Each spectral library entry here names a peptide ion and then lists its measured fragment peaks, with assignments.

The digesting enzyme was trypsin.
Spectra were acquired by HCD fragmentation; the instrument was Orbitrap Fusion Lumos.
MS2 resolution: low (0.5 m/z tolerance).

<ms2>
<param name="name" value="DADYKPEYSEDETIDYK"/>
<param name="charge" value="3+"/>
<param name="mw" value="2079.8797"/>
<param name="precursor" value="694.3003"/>
<mz>159.04 177.08 187.08 199.12 204.11 217.12 219.09 227.10 237.15 238.11 244.12 245.09 247.19 251.13 265.12 283.19 292.41 302.06 310.21 311.15 317.23 318.15 327.19 330.15 352.16 360.19 361.15 374.24 390.26 399.51 415.21 425.30 431.22 432.20 433.23 442.09 443.04 449.27 459.19 463.33 465.39 468.28 472.48 481.42 489.08 491.31 492.32 500.72 501.42 518.29 522.95 534.28 538.24 539.32 544.28 562.42 563.50 574.84 588.26 606.32 632.39 639.39 640.41 654.40 655.19 662.45 676.30 686.29 711.38 712.33 721.34 768.45 769.50 780.40 798.40 799.43 808.62 819.34 820.56 833.60 854.44 855.42 883.44 884.44 898.41 961.43 962.45 982.50 983.41 994.43 1012.47 1013.50 1018.54 1062.55 1063.53 1064.34 1099.48 1470.66 1488.67 1489.72</mz>
<relInt>116 30 64 24 36 38 20 38 564 43 31 28 34 33 134 24 23 67 128 29 24 42 115 32 25 131 26 63 41 20 26 83 28 26 26 23 22 41 35 28 37 25 31 38 19 121 33 23 21 25 141 21 57 21 29 52 24 24 25 21 22 50 32 44 25 24 25 27 142 32 20 61 22 26 999 299 22 54 26 20 30 21 83 33 26 42 20 24 27 25 34 28 27 716 286 37 35 20 90 55</relInt>
<assignment>"a2" "" "b2" "" "" "" "" "" "" "" "" "" "" "" "" "" "" "b3" "y2" "" "" "" "" "" "" "" "" "" "" "" "" "y3" "" "" "" "" "" "" "" "" "" "" "" "" "" "" "" "" "" "" "" "" "y4" "y4 isotope" "" "" "" "" "" "" "" "y5" "" "" "" "" "" "" "" "" "" "y6" "y6 isotope" "" "" "" "" "b7" "" "" "" "" "y7" "y7 isotope" "" "" "" "b8" "" "" "y8" "" "" "" "" "" "y9" "y12-H2O" "y12" "y12 isotope"</assignment>
</ms2>
Confidence in the match: 0.99